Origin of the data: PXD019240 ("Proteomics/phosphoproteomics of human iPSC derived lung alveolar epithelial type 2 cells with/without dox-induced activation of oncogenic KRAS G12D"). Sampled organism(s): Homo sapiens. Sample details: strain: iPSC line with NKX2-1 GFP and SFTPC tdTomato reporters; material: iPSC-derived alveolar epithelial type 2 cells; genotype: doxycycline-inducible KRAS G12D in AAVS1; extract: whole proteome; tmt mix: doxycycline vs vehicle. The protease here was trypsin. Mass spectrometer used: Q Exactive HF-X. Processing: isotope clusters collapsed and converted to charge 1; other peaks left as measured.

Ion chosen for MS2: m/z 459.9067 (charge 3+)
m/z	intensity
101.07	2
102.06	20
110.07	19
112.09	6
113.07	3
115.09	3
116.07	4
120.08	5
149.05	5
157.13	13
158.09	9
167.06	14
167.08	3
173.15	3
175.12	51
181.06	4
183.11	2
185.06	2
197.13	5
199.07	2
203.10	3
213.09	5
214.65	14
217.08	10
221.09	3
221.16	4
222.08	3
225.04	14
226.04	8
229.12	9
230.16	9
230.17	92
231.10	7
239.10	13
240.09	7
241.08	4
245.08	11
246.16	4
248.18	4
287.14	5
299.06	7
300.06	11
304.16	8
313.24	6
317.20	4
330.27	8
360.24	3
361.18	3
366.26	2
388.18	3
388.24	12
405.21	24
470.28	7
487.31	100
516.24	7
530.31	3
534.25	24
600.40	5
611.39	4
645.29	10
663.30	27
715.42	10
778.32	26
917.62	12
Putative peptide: K(tmt)ELDEETER
Confidence in the match: medium
Other candidates: (tmt)-KELDEETER - very low
Protein: Periplakin (PPL, O60437) | Residues: 897-905 | Observed mass: 1376.698 Da
Ions assigned, assuming the first:
m/z 102.06: Imm-E
m/z 112.09: Imm-R-NH3
m/z 158.09: y(1)-NH3
m/z 175.12: y(1)
m/z 203.10: internal-ET-CO
m/z 213.09: internal-ET-H2O
m/z 217.08: internal-DE-CO
m/z 229.12: internal-LD
m/z 230.17: tag ion
m/z 231.10: internal-ET
m/z 245.08: internal-DE
m/z 287.14: y(2)-NH3
m/z 304.16: y(2)
m/z 330.27: a(1)
m/z 388.18: y(3)-NH3
m/z 405.21: y(3)
m/z 470.28: b(2)-NH3
m/z 487.31: b(2)
m/z 516.24: y(4)-H2O
m/z 534.25: y(4)
m/z 600.40: b(3)
m/z 645.29: y(5)-H2O
m/z 663.30: y(5)
m/z 715.42: b(4)
m/z 778.32: y(6)